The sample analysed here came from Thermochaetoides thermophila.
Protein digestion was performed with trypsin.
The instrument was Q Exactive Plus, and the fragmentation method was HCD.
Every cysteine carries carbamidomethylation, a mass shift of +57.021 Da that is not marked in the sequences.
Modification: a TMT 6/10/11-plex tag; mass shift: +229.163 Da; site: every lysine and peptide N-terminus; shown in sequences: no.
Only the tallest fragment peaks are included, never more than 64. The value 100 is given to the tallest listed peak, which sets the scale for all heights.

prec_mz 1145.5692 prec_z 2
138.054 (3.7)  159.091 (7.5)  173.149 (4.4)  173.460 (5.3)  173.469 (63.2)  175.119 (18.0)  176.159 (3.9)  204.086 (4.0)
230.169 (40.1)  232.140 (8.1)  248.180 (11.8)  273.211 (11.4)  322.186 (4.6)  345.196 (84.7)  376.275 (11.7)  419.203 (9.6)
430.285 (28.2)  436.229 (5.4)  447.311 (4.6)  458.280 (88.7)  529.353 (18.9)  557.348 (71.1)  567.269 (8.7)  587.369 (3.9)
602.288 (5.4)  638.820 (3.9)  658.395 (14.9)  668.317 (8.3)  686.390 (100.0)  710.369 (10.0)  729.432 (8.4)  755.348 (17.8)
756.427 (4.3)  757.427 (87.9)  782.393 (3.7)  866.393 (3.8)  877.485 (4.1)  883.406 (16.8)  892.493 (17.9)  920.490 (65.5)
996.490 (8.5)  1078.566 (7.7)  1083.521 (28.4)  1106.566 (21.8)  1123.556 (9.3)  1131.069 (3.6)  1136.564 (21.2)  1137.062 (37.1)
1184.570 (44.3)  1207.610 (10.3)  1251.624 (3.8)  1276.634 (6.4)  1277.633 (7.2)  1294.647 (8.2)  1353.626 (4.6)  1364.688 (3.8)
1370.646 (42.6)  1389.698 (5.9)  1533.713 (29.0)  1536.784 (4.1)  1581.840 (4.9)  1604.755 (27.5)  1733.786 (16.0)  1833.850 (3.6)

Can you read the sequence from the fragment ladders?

The 2+ precursor ion, m/z 1145.5692, has neutral mass 2289.124 Da.

y series, reading in from the C-terminus, initial value water plus a proton (19.018):
y1 175.119: +156.101 = R
y2 322.186: +147.067 = F
y3 436.229: +114.043 = N
y4 567.269: +131.040 = M
y5 668.317: +101.048 = T
y6 755.348: +87.031 = S
y7 883.406: +128.058 = Q
y8 996.490: +113.084 = L/I
y9 1083.521: +87.031 = S
y10 1184.570: +101.049 = T
y11 1370.646: +186.076 = W
y12 1533.713: +163.067 = Y
y13 1604.755: +71.042 = A
y14 1733.786: +129.031 = E
What is left from the last y ion to MH+: 556.35 = a gap of unknown composition

Beginning at a proton (1.007), read the b ions from the N-terminus:
b1 345.196: +344.189 = D with the terminal +229.16
b2 458.280: +113.084 = L/I
b3 557.348: +99.068 = V
b4 686.390: +129.042 = E
b5 757.427: +71.037 = A
b6 920.490: +163.063 = Y
b7 1106.566: +186.076 = W
b8 1207.610: +101.044 = T
b9 1294.647: +87.037 = S

Calculated mass 2289.130 Da; matched peptide DLVEAYWTSLQSTMNFR. The ladders do not distinguish L from I.

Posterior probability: 99%
Labelled peaks: 175.12 [y1+], 322.19 [y2+], 436.23 [y3+], 567.27 [y4+], 668.32 [y5+], 755.35 [y6+], 883.41 [y7+], 996.49 [y8+], 1083.52 [y9+], 1184.57 [y10+], 1370.65 [y11+], 1533.71 [y12+], 1604.76 [y13+], 1733.79 [y14+], 345.20 [b1+], 458.28 [b2+], 557.35 [b3+], 686.39 [b4+], 757.43 [b5+], 920.49 [b6+], 1106.57 [b7+], 1207.61 [b8+], 1294.65 [b9+], 419.20 [y3-NH3+], 1353.63 [y11-NH3+], 1276.63 [b9-H2O+], 430.29 [a2+], 529.35 [a3+], 658.40 [a4+], 729.43 [a5+], 892.49 [a6+], 1136.56 [precursor-H2O++], 1137.06 [precursor-NH3++], 159.09 [immonium W], 230.17 [tag ion], 1277.63 [b9-H2O+ iso1]